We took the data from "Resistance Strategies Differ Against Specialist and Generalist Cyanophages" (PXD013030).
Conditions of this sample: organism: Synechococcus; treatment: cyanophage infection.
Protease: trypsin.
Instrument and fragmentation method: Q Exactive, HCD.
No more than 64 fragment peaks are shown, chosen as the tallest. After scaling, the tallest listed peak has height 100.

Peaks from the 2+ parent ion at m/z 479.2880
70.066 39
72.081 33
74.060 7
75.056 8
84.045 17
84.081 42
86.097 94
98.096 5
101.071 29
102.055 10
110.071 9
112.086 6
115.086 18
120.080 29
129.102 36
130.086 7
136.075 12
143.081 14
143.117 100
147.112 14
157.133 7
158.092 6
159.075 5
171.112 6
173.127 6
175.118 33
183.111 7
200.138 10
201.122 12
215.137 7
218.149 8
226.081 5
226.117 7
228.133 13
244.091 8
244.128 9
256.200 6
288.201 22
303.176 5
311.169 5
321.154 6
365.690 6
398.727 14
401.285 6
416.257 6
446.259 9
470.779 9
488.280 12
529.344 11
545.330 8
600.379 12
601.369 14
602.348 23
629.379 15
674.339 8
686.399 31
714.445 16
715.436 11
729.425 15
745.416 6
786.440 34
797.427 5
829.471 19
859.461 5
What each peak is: 175.12 [y1+] | 288.20 [y2+] | 488.28 [y4+] | 601.37 [y5+] | 714.45 [y6+] | 829.47 [y7+] | 244.13 [b2+] | 158.09 [y1-NH3+] | 226.12 [b2-H2O+] | 470.78 [p-NH3++] | 84.05 [E-H2O immonium] | 84.08 [K-NH3 immonium] | 86.10 [L/I immonium] | 102.06 [E immonium] | 112.09 [R-NH3 immonium]
Plausible peptides:
  KDLLEALR | 0.99
Intensity explained: 31% | Bonds covered: 6 of 7 | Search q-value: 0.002 | Measured neutral mass: 956.561 Da | Order taken from the database: E5-A6